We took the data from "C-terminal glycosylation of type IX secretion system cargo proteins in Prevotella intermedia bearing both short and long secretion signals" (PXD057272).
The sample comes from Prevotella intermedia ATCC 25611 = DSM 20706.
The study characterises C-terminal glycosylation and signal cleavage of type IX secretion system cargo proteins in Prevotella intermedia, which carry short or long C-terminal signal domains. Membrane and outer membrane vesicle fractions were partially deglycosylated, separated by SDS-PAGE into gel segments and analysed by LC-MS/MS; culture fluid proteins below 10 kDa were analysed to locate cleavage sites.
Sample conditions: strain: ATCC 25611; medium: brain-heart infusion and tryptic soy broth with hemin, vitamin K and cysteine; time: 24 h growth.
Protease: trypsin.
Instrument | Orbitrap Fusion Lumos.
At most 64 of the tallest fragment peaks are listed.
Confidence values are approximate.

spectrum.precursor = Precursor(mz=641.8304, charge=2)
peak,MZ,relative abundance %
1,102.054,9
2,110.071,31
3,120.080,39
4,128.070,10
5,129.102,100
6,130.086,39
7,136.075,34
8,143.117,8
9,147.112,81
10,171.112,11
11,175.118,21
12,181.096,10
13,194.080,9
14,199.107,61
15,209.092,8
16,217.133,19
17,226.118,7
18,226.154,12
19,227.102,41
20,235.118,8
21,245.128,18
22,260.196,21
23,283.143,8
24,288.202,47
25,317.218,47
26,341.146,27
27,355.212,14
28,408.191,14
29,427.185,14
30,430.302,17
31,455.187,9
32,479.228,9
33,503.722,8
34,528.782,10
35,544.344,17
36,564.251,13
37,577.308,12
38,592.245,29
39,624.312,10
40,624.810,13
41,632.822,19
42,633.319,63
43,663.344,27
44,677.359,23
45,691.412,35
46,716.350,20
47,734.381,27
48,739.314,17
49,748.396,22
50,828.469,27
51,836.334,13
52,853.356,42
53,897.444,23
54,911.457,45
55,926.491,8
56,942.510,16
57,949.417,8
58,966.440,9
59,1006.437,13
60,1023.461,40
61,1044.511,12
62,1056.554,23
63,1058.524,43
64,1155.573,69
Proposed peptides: {"[Delta:H(2)C(2)]-EANNHFNIGLK": "65%"}
Matched peaks: imm. E (102.054), imm. H (110.071), imm. F (120.080), a1 (128.070), y1-H2O (129.102), y1-NH3 (130.086), IG-CO internal (143.117), y1 (147.112), IG internal (171.112), a2 (199.107), b2-H2O (209.092), b2 (227.102), y2 (260.196), y3 (317.218), b3 (341.146), b7++ (427.185), y4 (430.302), b4 (455.187), b9-NH3++ (503.722), y9++ (528.782), y5 (544.344), a5 (564.251), b5 (592.245), precursor-H2O++ (632.822), precursor-NH3++ (633.319), y6 (691.412), b6 (739.314), y7 (828.469), b7-NH3 (836.334), b7 (853.356), y8 (942.510), b8-NH3 (949.417), b8 (966.440), b9-NH3 (1006.437), b9 (1023.461), y9 (1056.554)